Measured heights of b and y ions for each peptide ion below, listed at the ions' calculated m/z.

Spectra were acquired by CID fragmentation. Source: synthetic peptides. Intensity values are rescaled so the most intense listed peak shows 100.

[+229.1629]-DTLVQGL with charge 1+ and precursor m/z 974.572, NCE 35
- 658.397	100 [b4+]
- 786.456	95 [b5+]
- 559.329	66 [b3+]
- 843.477	33 [b6+]
- 446.245	22 [b2+]
- 630.382	15 [y6+]
- 345.197	11 [b1+]

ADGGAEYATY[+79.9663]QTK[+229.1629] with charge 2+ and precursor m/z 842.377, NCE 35
- 1020.496	100 [y6+]
- 949.459	75 [y5+]
- 1183.560	46 [y7+]
- 605.382	43 [y3+]
- 735.294	38 [b8+]
- 376.276	31 [y1+]
- 749.345	30 [y11++]
- 477.323	22 [y2+]
- 664.257	22 [b7+]
- 806.858	20 [y12++]
- 848.412	20 [y4+]
- 501.194	14 [b6+]
- 1079.372	14 [b10+]
- 656.805	10 [y8++]
- 1308.478	10 [b12+]
- 692.323	9 [y9++]
- 592.284	8 [y7++]
- 1207.430	6 [b11+]
- 1312.602	6 [y8+]
- 720.834	5 [y10++]
- 510.752	3 [y6++]
- 836.342	3 [b9+]
- 301.114	2 [b4+]
- 372.151	1 [b5+]

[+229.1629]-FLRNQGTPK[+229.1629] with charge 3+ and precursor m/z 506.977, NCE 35
- 473.328	100 [y2+]
- 376.276	55 [y1+]
- 490.323	39 [b2+]
- 571.846	25 [y8++]
- 377.239	22 [b1+]
- 523.801	20 [b7++]
- 323.716	16 [b3++]
- 380.232	16 [y5++]
- 631.398	16 [y4+]
- 237.168	8 [y2++]
- 444.766	8 [b5++]
- 515.304	8 [y7++]
- 574.376	8 [y3+]
- 646.424	8 [b3+]
- 437.253	6 [y6++]
- 759.456	4 [y5+]
- 760.467	4 [b4+]
- 1029.600	4 [y7+]
- 1046.594	4 [b7+]
- 188.642	2 [y1++]
- 287.692	2 [y3++]
- 316.202	2 [y4++]
- 873.499	2 [y6+]

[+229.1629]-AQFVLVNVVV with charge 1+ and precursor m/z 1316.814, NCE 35
- 1100.667	100 [b8+]
- 1199.735	77 [b9+]
- 887.555	53 [b6+]
- 1001.598	41 [b7+]
- 788.487	36 [b5+]
- 675.403	23 [b4+]
- 576.334	9 [b3+]
- 429.266	4 [b2+]
- 888.555	3 [y8+]

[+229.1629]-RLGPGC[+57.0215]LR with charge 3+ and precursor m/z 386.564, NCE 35
- 301.658	100 [y5++]
- 435.745	96 [b6++]
- 505.255	72 [y4+]
- 492.287	68 [b7++]
- 602.308	43 [y5+]
- 175.119	39 [y1+]
- 193.639	22 [b1++]
- 448.234	22 [y3+]
- 278.692	19 [b3++]
- 288.203	14 [y2+]
- 659.329	13 [y6+]
- 330.168	12 [y6++]
- 355.729	9 [b5++]
- 327.218	7 [b4++]
- 772.413	4 [y7+]
- 224.620	3 [y3++]
- 556.377	3 [b3+]
- 250.181	1 [b2++]
- 253.131	1 [y4++]
- 499.355	1 [b2+]
- 870.482	1 [b6+]

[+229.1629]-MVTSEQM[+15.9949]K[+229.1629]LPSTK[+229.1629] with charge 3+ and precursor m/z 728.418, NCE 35
- 661.408	100 [y4+]
- 761.922	86 [b9++]
- 705.380	29 [b8++]
- 862.487	29 [y11++]
- 460.279	14 [b2+]
- 703.926	14 [y8++]
- 774.492	14 [y5+]
- 777.401	14 [b5+]

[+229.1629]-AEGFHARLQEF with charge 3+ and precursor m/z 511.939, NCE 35
- 684.865	100 [b10++]
- 620.343	68 [b9++]
- 634.340	40 [b4+]
- 450.738	36 [y7++]
- 763.410	33 [y6+]
- 499.772	30 [b7++]
- 386.203	28 [b5++]
- 430.250	19 [b2+]
- 552.783	14 [y9++]
- 166.086	11 [y1+]
- 487.271	11 [b3+]
- 556.314	10 [b8++]
- 692.373	9 [y5+]
- 421.722	8 [b6++]
- 423.187	4 [y3+]
- 900.469	4 [y7+]
- 295.129	3 [y2+]
- 536.271	3 [y4+]
- 301.207	1 [b1+]

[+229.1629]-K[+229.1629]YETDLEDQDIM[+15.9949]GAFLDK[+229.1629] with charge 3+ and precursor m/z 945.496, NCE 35
- 848.428	100 [b10++]
- 726.885	74 [b8++]
- 904.970	70 [b11++]
- 879.514	44 [y6+]
- 751.455	39 [y4+]
- 1042.517	38 [b14++]
- 376.276	36 [y1+]
- 1116.051	34 [b15++]
- 548.308	30 [b5++]
- 604.387	27 [y3+]
- 927.953	21 [y14++]
- 978.477	21 [y15++]
- 1026.549	18 [y7+]
- 1006.998	17 [b13++]
- 1172.593	16 [b16++]
- 790.914	14 [b9++]
- 491.303	13 [y2+]
- 1139.633	13 [y8+]
- 1230.106	13 [b17++]
- 870.440	12 [y13++]
- 669.371	10 [b7++]
- 822.492	10 [y5+]
- 1095.609	9 [b5+]
- 587.428	5 [b1+]
- 1337.735	5 [b7+]
- 1382.719	5 [y10+]
- 1452.762	5 [b8+]
- 440.260	4 [y6++]
- 513.778	4 [y7++]
- 570.320	4 [y8++]
- 749.376	4 [y11++]
- 750.491	4 [b2+]
- 813.898	4 [y12++]
- 1254.660	4 [y9+]
- 375.749	3 [b2++]
- 490.794	3 [b4++]
- 691.863	3 [y10++]
- 980.582	3 [b4+]
- 1208.693	3 [b6+]
- 1497.746	3 [y11+]
- 1580.821	3 [b9+]
- 1695.848	3 [b10+]
- 1739.872	3 [y13+]
- 627.834	1 [y9++]
- 1808.932	1 [b11+]

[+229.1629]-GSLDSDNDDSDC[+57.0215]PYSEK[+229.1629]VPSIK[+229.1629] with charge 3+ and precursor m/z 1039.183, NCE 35
- 883.500	100 [y11++]
- 673.445	78 [y4+]
- 804.394	58 [b6+]
- 984.529	58 [y13++]
- 602.335	47 [b4+]
- 1222.052	42 [b18++]
- 1350.549	42 [b11+]
- 1148.490	38 [b9+]
- 1257.607	37 [y18++]
- 1258.813	34 [y7+]
- 1172.518	31 [b17++]
- 1156.578	28 [y16++]
- 376.276	21 [y1+]
- 1370.637	21 [b21++]
- 803.484	17 [y10++]
- 772.513	16 [y5+]
- 1214.091	11 [y17++]
- 1371.663	11 [y20++]
- 918.437	9 [b7+]
- 487.308	8 [b3+]
- 941.013	8 [y12++]
- 1129.771	8 [y6+]
- 489.360	7 [y2+]
- 565.389	7 [y6++]
- 576.392	7 [y3+]
- 689.367	7 [b5+]
- 1235.522	7 [b10+]
- 1315.121	7 [y19++]
- 1510.580	7 [b12+]
- 754.958	6 [y9++]
- 1345.846	6 [y8+]
- 629.910	4 [y7++]
- 374.224	3 [b2+]
- 1099.556	3 [y15++]
- 1270.579	3 [b19++]
- 1314.095	3 [b20++]
- 1042.043	2 [y14++]
- 1508.909	2 [y9+]
- 1605.962	2 [y10+]
- 1607.633	2 [b13+]
- 1857.728	2 [b15+]
- 1986.771	2 [b16+]
- 386.760	1 [y5++]
- 1415.179	1 [y21++]
- 1765.992	1 [y11+]
- 1770.696	1 [b14+]

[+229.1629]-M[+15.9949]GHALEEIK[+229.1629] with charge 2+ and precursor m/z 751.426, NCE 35
- 489.360	100 [y2+]
- 376.276	50 [y1+]
- 618.402	50 [y3+]
- 860.529	50 [y5+]
- 931.566	50 [y6+]
- 1126.576	50 [b8+]

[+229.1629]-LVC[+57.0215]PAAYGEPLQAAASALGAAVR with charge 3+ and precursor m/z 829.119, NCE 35
- 770.443	100 [b5+]
- 1072.052	79 [y22++]
- 815.473	76 [y9+]
- 473.283	69 [y5+]
- 343.254	67 [b1+]
- 657.404	62 [y7+]
- 586.367	55 [y6+]
- 741.407	48 [y16++]
- 648.375	45 [y14++]
- 744.436	38 [y8+]
- 1190.608	38 [b9+]
- 699.406	33 [b4+]
- 841.480	31 [b6+]
- 345.224	29 [y3+]
- 942.502	29 [y20++]
- 886.510	26 [y10+]
- 957.548	26 [y11+]
- 543.307	24 [y12++]
- 416.262	21 [y4+]
- 602.353	21 [b3+]
- 1004.544	21 [b7+]
- 443.759	19 [y10++]
- 442.323	17 [b2+]
- 599.849	17 [y13++]
- 712.896	14 [y15++]
- 858.457	14 [y18++]
- 822.939	12 [y17++]
- 1085.606	12 [y12+]
- 274.187	10 [y2+]
- 1295.743	10 [y14+]
- 893.976	7 [y19++]
- 1481.807	7 [y16+]
- 372.722	5 [y8++]
- 479.277	5 [y11++]
- 1022.518	5 [y21++]
- 1198.690	5 [y13+]
- 329.206	2 [y7++]
- 408.240	2 [y9++]
- 1424.786	2 [y15+]

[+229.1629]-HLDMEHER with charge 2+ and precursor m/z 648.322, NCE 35
- 595.340	100 [b3+]
- 701.304	100 [y5+]
- 855.423	24 [b5+]
- 441.220	20 [y3+]
- 816.331	17 [y6+]
- 929.415	17 [y7+]
- 1121.525	17 [b7+]
- 367.229	15 [b1+]
- 561.266	14 [b7++]
- 480.313	11 [b2+]
- 570.263	11 [y4+]
- 496.745	8 [b6++]
- 992.482	6 [b6+]
- 726.381	4 [b4+]
- 304.162	2 [y2+]
- 363.694	1 [b4++]
- 408.669	1 [y6++]